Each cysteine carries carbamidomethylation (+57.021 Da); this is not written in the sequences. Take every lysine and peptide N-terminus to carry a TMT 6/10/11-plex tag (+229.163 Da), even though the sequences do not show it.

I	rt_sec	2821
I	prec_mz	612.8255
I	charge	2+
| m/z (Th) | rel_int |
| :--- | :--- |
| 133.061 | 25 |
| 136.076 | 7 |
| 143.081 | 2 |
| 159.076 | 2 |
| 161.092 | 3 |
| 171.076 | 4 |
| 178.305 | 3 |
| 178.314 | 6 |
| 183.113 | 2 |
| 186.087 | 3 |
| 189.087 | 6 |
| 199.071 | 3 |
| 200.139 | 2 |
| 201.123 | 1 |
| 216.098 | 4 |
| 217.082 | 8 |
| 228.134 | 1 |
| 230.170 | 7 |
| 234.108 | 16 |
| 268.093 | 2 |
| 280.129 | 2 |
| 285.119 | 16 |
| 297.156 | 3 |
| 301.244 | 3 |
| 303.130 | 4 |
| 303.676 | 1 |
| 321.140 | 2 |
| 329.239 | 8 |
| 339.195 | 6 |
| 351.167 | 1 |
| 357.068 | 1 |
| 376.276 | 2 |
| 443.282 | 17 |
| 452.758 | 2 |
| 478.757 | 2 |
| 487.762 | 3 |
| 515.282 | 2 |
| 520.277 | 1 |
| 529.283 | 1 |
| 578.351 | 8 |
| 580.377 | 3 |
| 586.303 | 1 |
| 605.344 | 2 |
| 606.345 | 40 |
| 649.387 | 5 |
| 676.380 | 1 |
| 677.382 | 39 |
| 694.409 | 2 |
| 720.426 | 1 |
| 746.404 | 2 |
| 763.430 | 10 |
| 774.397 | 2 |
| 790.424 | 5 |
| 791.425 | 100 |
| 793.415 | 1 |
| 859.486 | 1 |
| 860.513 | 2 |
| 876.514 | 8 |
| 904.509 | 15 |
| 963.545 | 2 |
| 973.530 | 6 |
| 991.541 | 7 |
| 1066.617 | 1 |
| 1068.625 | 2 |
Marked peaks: y(1) +N (133.061), y(2) +T (234.108), y(3) +S (321.140), b(1) +V (329.239), b(2) +N (443.282), b(3) +Y (606.345), b(4) +A (677.382), b(5) +N (791.425), b(6) +I (904.509), b(7) +S (991.541), y(2)-H2O (216.098), y(2)-NH3 (217.082), y(3)-H2O (303.130), b(5)-NH3 (774.397), b(7)-H2O (973.530), a(1) (301.244), a(3) (578.351), a(4) (649.387), a(5) (763.430), a(6) (876.514), a(7) (963.545), int ST-CO (161.092), int ST-H2O (171.076), int IS-H2O (183.113), int AN (186.087), int ST (189.087), int NI-CO (200.139), int IS (201.123), int NI (228.134), Y immonium (136.076), whole tag (230.170)
Leading candidate: VNYANISTN
Assignment confidence: 0.99
Mods: only the fixed ones
Formula: C50[13C]4H86N13[15N]O18
Monoisotopic mass: 1223.6349 Da
Share of listed intensity explained: 81%
Observed mass: 1223.636 Da

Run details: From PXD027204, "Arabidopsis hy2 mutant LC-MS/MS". Taxonomy: Arabidopsis thaliana. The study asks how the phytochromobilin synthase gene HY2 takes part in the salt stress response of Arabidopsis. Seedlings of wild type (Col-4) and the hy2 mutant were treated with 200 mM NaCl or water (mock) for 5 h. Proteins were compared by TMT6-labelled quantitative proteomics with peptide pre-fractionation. Recorded for this sample: strain: Col-4; material: seedlings; genotype: wild type; medium: half-strength Murashige and Skoog, 1% sucrose, agar; fraction: 5. For digestion, trypsin was used. Spectra from Orbitrap Fusion Lumos, fragmentation method HCD.